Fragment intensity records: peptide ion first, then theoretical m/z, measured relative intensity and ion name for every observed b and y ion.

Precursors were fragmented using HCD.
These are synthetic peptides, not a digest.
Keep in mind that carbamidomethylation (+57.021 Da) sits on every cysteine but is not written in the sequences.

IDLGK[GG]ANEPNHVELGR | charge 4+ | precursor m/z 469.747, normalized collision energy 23
(549.957 1000) y14+++
(461.249 810) y8++
(588.299 770) y15+++
(512.262 470) y13+++
(229.118 400) b2+
(618.310 270) y11++
(582.791 220) y10++
(525.770 120) y9++
(493.255 100) y12+++
(767.890 100) y13++
(474.267 90) y4+
(478.246 60) b8++
(307.835 50) y8+++
(583.794 50) b10++
(342.202 40) b3+
(573.336 40) y5+
(321.184 30) b5++
(345.224 30) y3+
(355.701 30) y6++
(356.703 30) b6++
(412.722 30) y7++
(388.863 20) y10+++
(413.725 20) b7++
(526.772 20) b9++
(641.362 20) b5+
(712.399 20) b6+
(739.379 20) y12++
(232.140 10) y2+
(399.224 10) b4+
(412.542 10) y11+++
(468.241 10) b12+++
(652.323 10) b11++
(710.394 10) y6+
(921.490 10) y8+

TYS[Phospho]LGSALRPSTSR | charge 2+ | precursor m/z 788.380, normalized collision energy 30
(572.825 1000) y11++
(516.283 490) y10++
(547.283 490) y5+
(656.324 280) y12++
(175.119 250) y1+
(703.385 190) y6+
(444.257 150) y8++
(487.773 150) y9++
(1029.476 130) b9+

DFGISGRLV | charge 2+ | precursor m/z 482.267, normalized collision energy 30
(531.325 1000) y5+
(701.430 720) y7+
(320.124 630) b3+
(263.103 370) b2+
(444.293 170) y4+
(644.409 120) y6+
(433.208 30) b4+
(118.086 20) y1+
(231.170 20) y2+
(322.708 10) y6++
(424.753 10) y8++
(520.240 10) b5+

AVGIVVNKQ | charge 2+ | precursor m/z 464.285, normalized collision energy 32
(171.113 1000) b2+
(228.134 890) b3+
(587.351 840) y5+
(389.214 720) y3+
(757.457 710) y7+
(488.283 590) y4+
(275.171 580) y2+
(147.076 230) y1+
(341.218 180) b4+
(700.435 80) y6+
(440.287 40) b5+
(294.179 30) y5++
(379.232 30) y7++

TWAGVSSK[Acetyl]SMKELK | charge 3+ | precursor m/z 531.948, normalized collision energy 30
(653.855 1000) y12++
(618.337 280) y11++
(288.134 240) b2+
(540.292 220) y9++
(260.197 90) y2+
(1079.577 90) y9+
(589.826 80) y10++
(147.113 70) y1+
(735.407 70) y6+
(746.895 50) y13++
(992.544 50) y8+
(496.776 30) y8++
(905.512 30) y7+
(359.171 20) b3+
(389.239 20) y3+
(517.334 20) y4+
(648.375 20) y5+
(453.260 10) y7++

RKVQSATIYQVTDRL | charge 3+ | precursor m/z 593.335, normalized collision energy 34
(603.346 1000) y5+
(894.468 940) y7+
(731.405 800) y6+
(504.278 730) y4+
(288.203 450) y2+
(771.447 400) b7+
(884.531 280) b8+
(132.102 160) y1+
(386.227 150) b7++
(670.399 140) b6+
(403.230 130) y3+
(512.330 130) b4+
(442.769 120) b8++
(1007.552 120) y8+
(1047.595 90) b9+
(335.703 80) b6++
(1108.600 80) y9+
(599.362 70) b5+
(447.738 50) y7++
(384.272 40) b3+
(588.330 40) b10++
(688.388 30) b12++
(1175.653 30) b10+
(252.642 20) y4++
(285.203 20) b2+
(366.206 20) y6++
(1179.637 20) y10+

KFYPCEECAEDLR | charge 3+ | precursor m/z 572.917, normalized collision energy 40
(288.203 1000) y2+
(175.119 400) y1+
(439.234 280) b3+
(603.310 280) y5+
(763.340 240) y6+
(532.273 200) y4+
(403.230 140) y3+
(892.383 120) y7+
(276.171 60) b2+
(696.317 60) b5+
(825.360 60) b6+
(1021.425 50) y8+
(536.287 40) b4+
(954.403 40) b7+
(1181.456 40) y9+